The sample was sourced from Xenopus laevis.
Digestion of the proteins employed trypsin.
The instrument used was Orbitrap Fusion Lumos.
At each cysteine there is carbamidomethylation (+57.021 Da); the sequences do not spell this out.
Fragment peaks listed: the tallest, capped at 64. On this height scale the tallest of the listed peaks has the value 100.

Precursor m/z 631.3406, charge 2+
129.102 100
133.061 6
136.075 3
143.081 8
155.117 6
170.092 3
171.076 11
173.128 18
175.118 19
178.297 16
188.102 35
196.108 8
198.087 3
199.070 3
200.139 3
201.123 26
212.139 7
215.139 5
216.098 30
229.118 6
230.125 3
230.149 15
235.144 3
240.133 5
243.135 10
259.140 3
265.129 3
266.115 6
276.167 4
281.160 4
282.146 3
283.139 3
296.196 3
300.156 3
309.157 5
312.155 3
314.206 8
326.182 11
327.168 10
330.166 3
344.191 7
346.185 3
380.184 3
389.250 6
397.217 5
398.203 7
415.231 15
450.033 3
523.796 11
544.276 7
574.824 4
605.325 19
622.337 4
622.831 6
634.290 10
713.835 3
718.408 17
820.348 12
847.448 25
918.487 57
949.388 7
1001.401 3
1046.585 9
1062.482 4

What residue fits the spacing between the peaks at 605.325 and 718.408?
The observed gap, 113.083, agrees with the residue mass of leucine or isoleucine (L/I), 113.084.

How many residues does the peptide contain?
Residue count: 11.

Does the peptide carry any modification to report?
No, there is none to report.

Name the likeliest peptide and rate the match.
NTKAEISELTR (confidence 0.99)

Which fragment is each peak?
175.118 is y1, 188.102 is a2, 198.087 is b2-H2O, 199.070 is b2-NH3, 200.139 is int KA, 212.139 is int TK-H2O, 215.139 is int LT, 216.098 is b2, 230.149 is int TK, 243.135 is int EI, 259.140 is y2-NH3, 276.167 is y2, 312.155 is int EIS-H2O, 326.182 is b3-H2O, 327.168 is b3-NH3, 330.166 is int EIS, 344.191 is b3, 389.250 is y3, 397.217 is b4-H2O, 398.203 is b4-NH3, 415.231 is b4, 523.796 is y9^2+, 544.276 is b5, 605.325 is y5, 622.337 is parent-H2O^2+, 622.831 is parent-NH3^2+, 718.408 is y6, 847.448 is y7, 918.487 is y8, 1046.585 is y9
Likely also present: SLLEGEGSSGGGGR (2+, m/z 631.80): 201.123 is b2, 314.206 is b3, 346.185 is y4, 634.290 is y8, 820.348 is y10, 1062.482 is y12